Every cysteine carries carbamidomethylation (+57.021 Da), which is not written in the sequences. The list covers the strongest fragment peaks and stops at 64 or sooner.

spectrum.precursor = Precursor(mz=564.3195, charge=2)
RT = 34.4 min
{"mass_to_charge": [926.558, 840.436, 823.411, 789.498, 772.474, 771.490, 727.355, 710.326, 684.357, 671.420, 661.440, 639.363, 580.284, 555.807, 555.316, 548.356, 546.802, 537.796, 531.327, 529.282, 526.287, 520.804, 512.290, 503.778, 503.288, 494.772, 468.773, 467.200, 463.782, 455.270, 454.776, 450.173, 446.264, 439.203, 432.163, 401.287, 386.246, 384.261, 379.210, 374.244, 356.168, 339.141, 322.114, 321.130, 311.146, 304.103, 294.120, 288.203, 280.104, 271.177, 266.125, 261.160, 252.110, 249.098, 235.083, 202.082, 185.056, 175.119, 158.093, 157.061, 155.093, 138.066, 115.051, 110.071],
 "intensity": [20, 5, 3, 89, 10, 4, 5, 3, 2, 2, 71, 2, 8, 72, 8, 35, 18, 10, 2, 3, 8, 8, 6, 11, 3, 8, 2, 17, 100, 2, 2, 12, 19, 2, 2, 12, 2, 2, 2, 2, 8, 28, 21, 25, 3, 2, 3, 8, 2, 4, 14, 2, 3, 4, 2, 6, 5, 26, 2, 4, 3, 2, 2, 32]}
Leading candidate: SNHQLFLIR
Certainty: 0.99
Mods: none | Molecular formula: C51H82N16O13 | Monoisotopic mass: 1126.6247 Da | Share of listed intensity explained: 84%
Assigned peaks: {"y1": 175.119, "y2": 288.203, "y3": 401.287, "y4": 548.356, "y5": 661.440, "y6": 789.498, "y7": 926.558, "y7²⁺": 463.782, "y8²⁺": 520.804, "b2": 202.082, "b3": 339.141, "b4": 467.200, "b5": 580.284, "b6": 727.355, "b7": 840.436, "y1-NH3": 158.093, "y2-NH3": 271.177, "y3-NH3": 384.261, "y4-NH3": 531.327, "y6-NH3": 772.474, "y7-NH3²⁺": 455.270, "y8-NH3²⁺": 512.290, "b2-NH3": 185.056, "b3-H2O": 321.130, "b3-NH3": 322.114, "b4-NH3": 450.173, "b6-NH3": 710.326, "b7-NH3": 823.411, "a3": 311.146, "a4": 439.203, "precursor-H2O²⁺": 555.316, "precursor-NH3²⁺": 555.807, "internal NH": 252.110, "internal LF": 261.160, "internal HQ": 266.125, "internal LFL": 374.244, "internal HQL": 379.210, "immonium H": 110.071}

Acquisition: Sample conditions: run type: standard. The fragments were produced by HCD. No biological sample was used; the peptides were synthesised.